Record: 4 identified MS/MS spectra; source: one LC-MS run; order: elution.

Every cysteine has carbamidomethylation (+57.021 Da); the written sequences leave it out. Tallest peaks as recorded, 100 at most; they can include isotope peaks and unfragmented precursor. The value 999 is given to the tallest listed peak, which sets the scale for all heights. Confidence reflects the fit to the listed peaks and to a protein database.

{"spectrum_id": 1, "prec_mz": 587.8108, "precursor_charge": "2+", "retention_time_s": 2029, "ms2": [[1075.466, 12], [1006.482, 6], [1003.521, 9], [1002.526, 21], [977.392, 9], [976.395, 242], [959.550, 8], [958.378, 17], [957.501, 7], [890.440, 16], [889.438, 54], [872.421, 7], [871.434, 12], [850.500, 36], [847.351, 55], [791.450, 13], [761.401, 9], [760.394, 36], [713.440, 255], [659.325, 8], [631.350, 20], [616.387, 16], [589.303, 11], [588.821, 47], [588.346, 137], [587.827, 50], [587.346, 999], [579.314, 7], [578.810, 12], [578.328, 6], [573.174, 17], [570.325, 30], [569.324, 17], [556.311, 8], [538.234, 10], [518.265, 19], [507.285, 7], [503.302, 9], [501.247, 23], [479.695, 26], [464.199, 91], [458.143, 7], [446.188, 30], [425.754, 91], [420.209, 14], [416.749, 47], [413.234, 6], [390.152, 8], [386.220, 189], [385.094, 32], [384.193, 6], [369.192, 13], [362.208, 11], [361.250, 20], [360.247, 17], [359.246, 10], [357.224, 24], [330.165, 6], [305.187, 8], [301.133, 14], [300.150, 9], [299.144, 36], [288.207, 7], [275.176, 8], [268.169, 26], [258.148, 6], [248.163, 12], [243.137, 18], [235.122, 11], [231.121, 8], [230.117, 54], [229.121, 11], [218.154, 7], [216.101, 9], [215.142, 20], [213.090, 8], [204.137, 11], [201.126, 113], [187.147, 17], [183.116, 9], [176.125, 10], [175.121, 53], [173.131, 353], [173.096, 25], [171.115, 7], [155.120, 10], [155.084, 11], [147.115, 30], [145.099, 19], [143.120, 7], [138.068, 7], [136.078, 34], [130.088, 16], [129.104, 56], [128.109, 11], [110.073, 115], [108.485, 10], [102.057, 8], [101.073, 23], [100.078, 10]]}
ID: ATIEELNQEK (highly likely)
Intensity explained: 10%
Peak assignments: Q immonium 101.073 | E immonium 102.057 | y1-H2O 129.104 | y1-NH3 130.088 | a2 145.099 | y1 147.115 | b2-H2O 155.084 | b2 173.096 | y2-H2O 258.148 | b3-H2O 268.169 | y4 518.265 | y5 631.350 | y6 760.394 | y6 M+1 761.401 | y7-H2O 871.434 | y7-NH3 872.421 | y7 889.438 | y7 M+1 890.440 | y8 1002.526 | y8 M+1 1003.521

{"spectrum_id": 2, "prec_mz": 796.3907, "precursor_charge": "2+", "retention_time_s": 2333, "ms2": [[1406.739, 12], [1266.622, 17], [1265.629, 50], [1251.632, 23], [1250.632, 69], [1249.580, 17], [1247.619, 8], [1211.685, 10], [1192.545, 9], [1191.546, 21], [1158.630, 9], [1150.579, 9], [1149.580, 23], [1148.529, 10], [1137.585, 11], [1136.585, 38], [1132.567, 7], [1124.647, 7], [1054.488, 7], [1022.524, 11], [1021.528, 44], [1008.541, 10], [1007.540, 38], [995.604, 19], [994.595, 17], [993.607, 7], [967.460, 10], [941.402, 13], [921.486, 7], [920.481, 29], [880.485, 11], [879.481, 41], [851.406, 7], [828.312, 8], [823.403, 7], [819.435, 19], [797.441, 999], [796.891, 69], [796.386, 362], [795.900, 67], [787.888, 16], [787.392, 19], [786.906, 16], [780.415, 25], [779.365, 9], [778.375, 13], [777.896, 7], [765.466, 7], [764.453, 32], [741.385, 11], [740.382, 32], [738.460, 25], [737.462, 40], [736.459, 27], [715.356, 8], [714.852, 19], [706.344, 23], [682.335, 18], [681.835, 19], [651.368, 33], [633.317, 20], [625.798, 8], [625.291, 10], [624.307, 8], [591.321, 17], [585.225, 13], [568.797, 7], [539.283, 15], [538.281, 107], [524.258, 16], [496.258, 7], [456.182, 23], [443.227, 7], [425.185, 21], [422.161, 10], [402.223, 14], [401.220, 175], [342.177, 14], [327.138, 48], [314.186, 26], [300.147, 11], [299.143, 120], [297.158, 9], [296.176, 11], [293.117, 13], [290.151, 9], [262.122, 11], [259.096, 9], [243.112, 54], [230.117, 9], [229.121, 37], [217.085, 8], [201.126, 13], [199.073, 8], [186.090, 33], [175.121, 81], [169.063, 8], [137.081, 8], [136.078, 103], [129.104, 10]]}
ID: YYEEQDLIHPER (highly likely)
Intensity explained: 45%
Peak assignments: Y immonium 136.078 | Y immonium M+1 137.081 | y1 175.121 | internal DL-CO 201.126 | internal DL 229.121 | internal EE 259.096 | internal YE 293.117 | a2 299.143 | a2 M+1 300.147 | b2 327.138 | y3 401.220 | y3 M+1 402.223 | internal YEE 422.161 | b3 456.182 | y4 538.281 | y4 M+1 539.283 | y9^2+ 568.797 | b4 585.225 | y10-H2O^2+ 624.307 | y10^2+ 633.317 | y5 651.368 | y11-NH3^2+ 706.344 | y11^2+ 714.852 | y11^2+ M+1 715.356 | y6 764.453 | parent^2+ 796.386 | parent^2+ M+1 796.891 | b6 828.312 | y7 879.481 | y7 M+1 880.485 | b7 941.402 | y8 1007.540 | y8 M+1 1008.541 | b8 1054.488 | y9 1136.585 | y9 M+1 1137.585 | b9 1191.546 | b9 M+1 1192.545 | y10-H2O 1247.619 | y10 1265.629 | y10 M+1 1266.622
Another precursor seems to contribute: GQGVTQTTLDTTVDR (2+), giving b2 186.090 | b3 243.112 | y2 290.151 | b5 443.227 | y5 591.321 | y7 819.435 | y8 920.481 | y9 1021.528 | y11 1250.632 | y13 1406.739

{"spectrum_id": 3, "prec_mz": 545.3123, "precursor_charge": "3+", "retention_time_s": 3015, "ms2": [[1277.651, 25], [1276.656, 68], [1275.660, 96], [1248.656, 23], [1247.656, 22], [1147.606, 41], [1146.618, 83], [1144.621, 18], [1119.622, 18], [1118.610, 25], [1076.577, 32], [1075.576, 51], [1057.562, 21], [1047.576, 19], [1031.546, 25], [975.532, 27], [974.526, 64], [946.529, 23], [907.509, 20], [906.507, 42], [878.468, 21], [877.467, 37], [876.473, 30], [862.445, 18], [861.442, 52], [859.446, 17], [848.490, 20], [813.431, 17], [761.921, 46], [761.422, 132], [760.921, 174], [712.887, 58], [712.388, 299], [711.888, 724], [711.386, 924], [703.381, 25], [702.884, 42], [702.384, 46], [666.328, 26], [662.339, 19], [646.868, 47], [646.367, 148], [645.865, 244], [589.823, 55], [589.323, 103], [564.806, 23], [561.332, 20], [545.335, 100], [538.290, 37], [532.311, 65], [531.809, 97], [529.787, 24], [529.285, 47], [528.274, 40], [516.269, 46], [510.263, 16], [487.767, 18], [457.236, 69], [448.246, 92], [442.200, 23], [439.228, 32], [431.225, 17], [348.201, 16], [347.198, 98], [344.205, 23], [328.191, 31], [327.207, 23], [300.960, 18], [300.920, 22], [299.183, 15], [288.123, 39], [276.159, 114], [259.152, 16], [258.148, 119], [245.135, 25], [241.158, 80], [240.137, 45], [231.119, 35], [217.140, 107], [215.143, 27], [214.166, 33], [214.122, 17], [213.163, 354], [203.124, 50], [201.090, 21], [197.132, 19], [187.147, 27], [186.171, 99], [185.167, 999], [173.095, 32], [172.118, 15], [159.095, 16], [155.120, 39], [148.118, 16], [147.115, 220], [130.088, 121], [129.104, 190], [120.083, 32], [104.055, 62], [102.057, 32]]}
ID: LVMIDRPTFLTAEK (almost certain)
Intensity explained: 78%
Peak assignments: E immonium 102.057 | M immonium 104.055 | F immonium 120.083 | y1-H2O 129.104 | y1-NH3 130.088 | y1 147.115 | y1 M+1 148.118 | internal TA 173.095 | a2 185.167 | a2 M+1 186.171 | internal LT-CO 187.147 | internal LT-H2O 197.132 | internal AE 201.090 | internal VM-CO 203.124 | b2 213.163 | b2 M+1 214.166 | internal LT 215.143 | internal MI-CO 217.140 | internal VM 231.119 | internal MI 245.135 | y2-H2O 258.148 | y2-H2O M+1 259.152 | y2 276.159 | b3 344.205 | y3 347.198 | y3 M+1 348.201 | y4 448.246 | internal MIDR 516.269 | y9^2+ 531.809 | y9^2+ M+1 532.311 | y5 561.332 | y10^2+ 589.323 | y10^2+ M+1 589.823 | y11^2+ 645.865 | y11^2+ M+1 646.367 | y11^2+ M+2 646.868 | y12-H2O^2+ 702.384 | y12-H2O^2+ M+1 702.884 | y12-H2O^2+ M+2 703.381 | y12^2+ 711.386 | y12^2+ M+1 711.888 | y12^2+ M+2 712.388 | y12^2+ M+3 712.887 | y13^2+ 760.921 | y13^2+ M+1 761.422 | y13^2+ M+2 761.921 | y8 906.507 | y8 M+1 907.509

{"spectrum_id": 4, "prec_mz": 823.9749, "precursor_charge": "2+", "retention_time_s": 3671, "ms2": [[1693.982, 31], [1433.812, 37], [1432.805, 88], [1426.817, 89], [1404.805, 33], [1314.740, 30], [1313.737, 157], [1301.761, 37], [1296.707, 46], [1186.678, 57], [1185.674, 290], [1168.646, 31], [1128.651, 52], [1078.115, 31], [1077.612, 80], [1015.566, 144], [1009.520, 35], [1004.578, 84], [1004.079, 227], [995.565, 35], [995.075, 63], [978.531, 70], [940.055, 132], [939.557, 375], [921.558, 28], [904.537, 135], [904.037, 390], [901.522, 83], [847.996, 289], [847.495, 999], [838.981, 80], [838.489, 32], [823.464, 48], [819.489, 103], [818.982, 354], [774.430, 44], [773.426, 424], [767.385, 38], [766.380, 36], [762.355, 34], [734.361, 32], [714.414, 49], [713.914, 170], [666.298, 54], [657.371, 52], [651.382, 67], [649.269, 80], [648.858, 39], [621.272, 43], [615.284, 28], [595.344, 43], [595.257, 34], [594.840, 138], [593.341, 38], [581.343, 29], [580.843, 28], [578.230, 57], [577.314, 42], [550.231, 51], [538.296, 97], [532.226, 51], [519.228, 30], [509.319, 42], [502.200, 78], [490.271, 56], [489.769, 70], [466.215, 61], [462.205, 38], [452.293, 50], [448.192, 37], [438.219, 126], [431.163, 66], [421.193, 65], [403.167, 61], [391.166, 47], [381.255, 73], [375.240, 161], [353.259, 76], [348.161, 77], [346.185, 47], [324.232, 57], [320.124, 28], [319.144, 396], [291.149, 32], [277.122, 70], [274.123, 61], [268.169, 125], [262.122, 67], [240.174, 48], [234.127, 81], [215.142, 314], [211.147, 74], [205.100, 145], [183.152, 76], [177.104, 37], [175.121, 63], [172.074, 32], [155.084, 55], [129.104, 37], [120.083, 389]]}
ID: TERHPMILPIIMPV (highly likely)
Intensity explained: 10%
Peak assignments: y2 215.142 | y3 346.185 | b8^2+ 489.769 | b9^2+ 538.296 | b10^2+ 594.840 | b10^2+ M+1 595.344 | b11^2+ 651.382 | b8 978.531 | b11 1301.761 | a12 1404.805 | b12 1432.805 | b12 M+1 1433.812
Another precursor seems to contribute: FGNFEAIGPILQGLNKPVSDLSR (3+), giving y1 175.121 | b2 205.100 | b3 319.144 | y3 375.240 | b4 466.215 | y4 490.271 | b5 595.257 | b6 666.298 | y7 773.426 | y8 901.522 | y9 1015.566 | y10 1128.651 | y11 1185.674 | y12 1313.737 | y13 1426.817 | y16 1693.982

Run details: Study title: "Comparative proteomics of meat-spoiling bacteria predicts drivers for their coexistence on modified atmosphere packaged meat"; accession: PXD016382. The sample: material: bacterial cells; medium: meat simulation medium; time: exponential growth phase. Cleaved with trypsin. Recorded with HCD fragmentation (instrument: Q Exactive HF-X).